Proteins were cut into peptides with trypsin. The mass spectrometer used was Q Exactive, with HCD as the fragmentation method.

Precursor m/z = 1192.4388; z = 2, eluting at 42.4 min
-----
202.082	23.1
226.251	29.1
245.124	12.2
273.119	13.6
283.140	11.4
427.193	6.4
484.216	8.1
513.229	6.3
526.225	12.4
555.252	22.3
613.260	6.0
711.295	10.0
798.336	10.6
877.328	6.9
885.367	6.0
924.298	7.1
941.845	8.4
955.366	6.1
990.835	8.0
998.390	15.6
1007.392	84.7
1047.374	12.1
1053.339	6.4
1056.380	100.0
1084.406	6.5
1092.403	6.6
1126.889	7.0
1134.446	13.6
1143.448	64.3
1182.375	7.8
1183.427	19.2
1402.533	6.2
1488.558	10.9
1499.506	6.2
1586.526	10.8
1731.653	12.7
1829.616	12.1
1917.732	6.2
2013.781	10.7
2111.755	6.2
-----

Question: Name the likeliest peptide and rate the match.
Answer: SGGAPGGAGGESSTEEEDES[Phospho]HDEL
Match probability: 99%

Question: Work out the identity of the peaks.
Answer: 202.082: b3; 245.124: a4; 273.119: b4; 283.140: int. GGAP; 427.193: b6; 484.216: b7; 513.229: y4; 555.252: b8; 711.295: y6-98; 798.336: b11; 885.367: b12; 924.298: y7; 955.366: y8-98; 1007.392: y20-98(2+); 1047.374: y20-18(2+); 1053.339: y8; 1056.380: y20(2+); 1084.406: y9-98; 1126.889: b23(2+); 1143.448: prec-98(2+); 1182.375: y9; 1183.427: prec-18(2+); 1488.558: y13-98; 1499.506: y12; 1586.526: y13; 1731.653: y16-98; 1829.616: y16; 2013.781: y20-98; 2111.755: y20

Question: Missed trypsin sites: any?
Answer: None.